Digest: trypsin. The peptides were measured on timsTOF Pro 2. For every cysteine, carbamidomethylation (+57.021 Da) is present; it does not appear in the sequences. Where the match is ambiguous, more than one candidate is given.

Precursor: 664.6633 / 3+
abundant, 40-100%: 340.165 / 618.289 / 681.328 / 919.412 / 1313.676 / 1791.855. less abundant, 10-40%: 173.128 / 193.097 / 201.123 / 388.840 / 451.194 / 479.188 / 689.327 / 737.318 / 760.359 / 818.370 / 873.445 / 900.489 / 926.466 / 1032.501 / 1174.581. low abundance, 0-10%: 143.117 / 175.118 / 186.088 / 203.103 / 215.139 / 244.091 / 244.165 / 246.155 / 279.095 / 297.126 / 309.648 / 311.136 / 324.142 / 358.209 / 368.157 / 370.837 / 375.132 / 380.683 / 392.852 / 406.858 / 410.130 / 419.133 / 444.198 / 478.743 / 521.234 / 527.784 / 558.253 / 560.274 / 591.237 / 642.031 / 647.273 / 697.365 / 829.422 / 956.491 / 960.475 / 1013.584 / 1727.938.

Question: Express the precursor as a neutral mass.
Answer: 1990.968 Da, found by subtracting 1.00728 from the m/z and multiplying the difference by 3.

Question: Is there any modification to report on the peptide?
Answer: Yes, specifically dioxidation on M15.

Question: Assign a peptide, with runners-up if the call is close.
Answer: {"VTPEDHPALLTEAPM(diox)NPK": "90%"}

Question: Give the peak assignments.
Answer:
173.128: a2
201.123: b2
215.139: int. LT
244.165: y2
309.648: y5(2+)
358.209: y3
375.132: int. PM(diox)N
479.188: int. PEDH
521.234: y4
618.289: y5
647.273: int. PEDHPA
689.327: y6
818.370: y7
919.412: y8
960.475: b9
1032.501: y9
1313.676: y12
1791.855: y16

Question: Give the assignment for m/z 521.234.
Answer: Assignment for m/z 521.234: y4, i.e. the last 4 residues (MNPK), charge 1+.

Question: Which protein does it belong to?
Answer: Actin 1 isoform 1 (act1-1, Q867E9), residues 96 to 113; the same sequence is also encoded elsewhere (other genes: 1).

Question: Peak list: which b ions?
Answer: b2 and b9.